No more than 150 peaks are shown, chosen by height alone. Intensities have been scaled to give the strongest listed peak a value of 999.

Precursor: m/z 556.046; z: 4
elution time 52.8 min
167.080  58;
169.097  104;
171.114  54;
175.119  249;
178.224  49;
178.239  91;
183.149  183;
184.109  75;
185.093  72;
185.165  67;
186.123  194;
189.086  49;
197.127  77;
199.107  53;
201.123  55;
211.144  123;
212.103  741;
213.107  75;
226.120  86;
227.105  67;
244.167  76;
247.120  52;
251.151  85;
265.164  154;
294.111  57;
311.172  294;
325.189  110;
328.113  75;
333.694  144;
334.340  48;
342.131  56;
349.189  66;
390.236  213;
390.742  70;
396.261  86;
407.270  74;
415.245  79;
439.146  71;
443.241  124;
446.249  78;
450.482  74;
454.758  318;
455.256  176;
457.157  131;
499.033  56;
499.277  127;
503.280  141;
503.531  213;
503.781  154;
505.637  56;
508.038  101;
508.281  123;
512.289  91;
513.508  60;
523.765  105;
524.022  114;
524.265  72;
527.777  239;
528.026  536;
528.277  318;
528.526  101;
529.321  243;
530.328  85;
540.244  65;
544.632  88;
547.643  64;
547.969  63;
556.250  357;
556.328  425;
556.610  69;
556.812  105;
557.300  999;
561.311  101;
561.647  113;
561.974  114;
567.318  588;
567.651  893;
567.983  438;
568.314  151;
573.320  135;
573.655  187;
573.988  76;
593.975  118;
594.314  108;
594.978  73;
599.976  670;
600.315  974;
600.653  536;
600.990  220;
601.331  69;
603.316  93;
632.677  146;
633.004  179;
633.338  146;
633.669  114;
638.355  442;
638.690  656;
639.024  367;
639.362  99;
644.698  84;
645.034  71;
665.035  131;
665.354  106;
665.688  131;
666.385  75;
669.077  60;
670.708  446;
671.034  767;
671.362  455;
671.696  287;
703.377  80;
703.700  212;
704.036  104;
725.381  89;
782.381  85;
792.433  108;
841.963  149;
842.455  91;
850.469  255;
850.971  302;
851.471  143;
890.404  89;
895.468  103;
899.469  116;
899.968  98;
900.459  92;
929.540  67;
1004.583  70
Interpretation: LPNVPLQRS(+79.97)LDEIHPTRR - firm
Modifications: phosphorylation on S9
Molecular formula: C93H158N31O30P
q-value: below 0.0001
Protein: Regulating synaptic membrane exocytosis protein 1 (Rims1, Q99NE5)
Measured neutral mass: 2220.155 Da
Stretches of unproven order: P5-D11, T16-R17
Peak assignments:
y(14)(3+) isotope	600.315
y(14)(3+)	599.976
y(17)(4+) isotope	528.026
y(14)(3+) 2nd isotope	600.653
y(7)(2+)	454.758
y(17)(4+) 2nd isotope	528.277
y(14)-98(2+) isotope	850.971
internal-PNV	311.172
y(14)-98(2+)	850.469
y(1)	175.119
y(4)	529.321
y(17)(4+)	527.777
y(14)(3+) 3rd isotope	600.990
y(6)(2+)	390.236
a(2)	183.149
y(7)(2+) isotope	455.256
y(4)(2+)	265.164
y(5)(2+)	333.694
y(14)-98(2+) 2nd isotope	851.471
b(2)	211.144
y(14)(2+)	899.469
b(3)	325.189
b(15)(2+)	895.468
y(17)(4+) 3rd isotope	528.526
y(14)(2+) isotope	899.968
y(10)-98(2+)	603.316
y(4)-17	512.289
y(4) isotope	530.328
y(3)-17	415.245
y(7)-17(2+)	446.249
y(5)	666.385

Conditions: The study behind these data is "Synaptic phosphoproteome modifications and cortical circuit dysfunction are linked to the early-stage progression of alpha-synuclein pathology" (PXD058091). Taxon: Mus musculus. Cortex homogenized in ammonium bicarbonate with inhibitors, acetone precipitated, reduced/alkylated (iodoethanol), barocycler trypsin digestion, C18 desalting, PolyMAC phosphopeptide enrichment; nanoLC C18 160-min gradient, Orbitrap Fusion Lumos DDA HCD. Conditions of this sample: strain: C57; material: sensorimotor cortex homogenate; treatment: monomeric alpha-synuclein (control); time: 3 months post-injection; extract: phosphopeptide enrichment (PolyMAC). Proteins were subjected to digestion with trypsin. Precursors were fragmented using HCD; instrument: Orbitrap Fusion Lumos.